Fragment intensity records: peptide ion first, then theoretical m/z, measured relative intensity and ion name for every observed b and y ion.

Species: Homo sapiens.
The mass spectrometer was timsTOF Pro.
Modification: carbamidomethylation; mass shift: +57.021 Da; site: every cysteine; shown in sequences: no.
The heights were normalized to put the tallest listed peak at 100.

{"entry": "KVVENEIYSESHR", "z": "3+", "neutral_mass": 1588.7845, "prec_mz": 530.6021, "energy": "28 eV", "ms2": {"312.178": [13, "y(2)"], "327.239": [5, "b(3)"], "350.187": [19, "b(6)^2+"], "389.678": [31, "y(6)^2+"], "399.210": [22, "y(3)"], "446.220": [11, "y(7)^2+"], "456.282": [29, "b(4)"], "528.253": [21, "y(4)"], "570.325": [16, "b(5)"], "615.284": [91, "y(5)"], "681.818": [4, "y(11)^2+"], "699.367": [44, "b(6)"], "731.352": [19, "y(12)^2+"], "778.348": [100, "y(6)"], "812.451": [9, "b(7)"], "891.432": [9, "y(7)"], "975.515": [11, "b(8)"], "1020.474": [5, "y(8)"]}}

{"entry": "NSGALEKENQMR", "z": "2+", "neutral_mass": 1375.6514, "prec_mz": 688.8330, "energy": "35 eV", "ms2": {"202.082": [30, "b(2)"], "259.104": [31, "b(3)"], "306.159": [26, "y(2)"], "330.141": [100, "b(4)"], "434.218": [33, "y(3)"], "443.225": [21, "b(5)"], "548.261": [33, "y(4)"], "572.267": [6, "b(6)"], "677.304": [45, "y(5)"], "805.398": [47, "y(6)"], "934.441": [24, "y(7)"], "943.448": [23, "b(9)"], "1047.525": [27, "y(8)"], "1118.562": [5, "y(9)"], "1175.584": [25, "y(10)"]}}

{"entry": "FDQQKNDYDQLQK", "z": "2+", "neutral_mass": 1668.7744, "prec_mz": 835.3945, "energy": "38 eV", "ms2": {"275.171": [46, "y(2)"], "388.255": [52, "y(3)"], "391.161": [46, "b(3)"], "516.314": [60, "y(4)"], "519.220": [33, "b(4)"], "631.341": [100, "y(5)"], "647.315": [65, "b(5)"], "761.358": [45, "b(6)"], "794.404": [34, "y(6)"], "876.385": [37, "b(7)"], "909.431": [48, "y(7)"], "1023.474": [37, "y(8)"], "1039.448": [33, "b(8)"], "1151.569": [37, "y(9)"], "1154.475": [19, "b(9)"], "1279.628": [18, "y(10)"], "1282.533": [46, "b(10)"], "1395.618": [37, "b(11)"]}}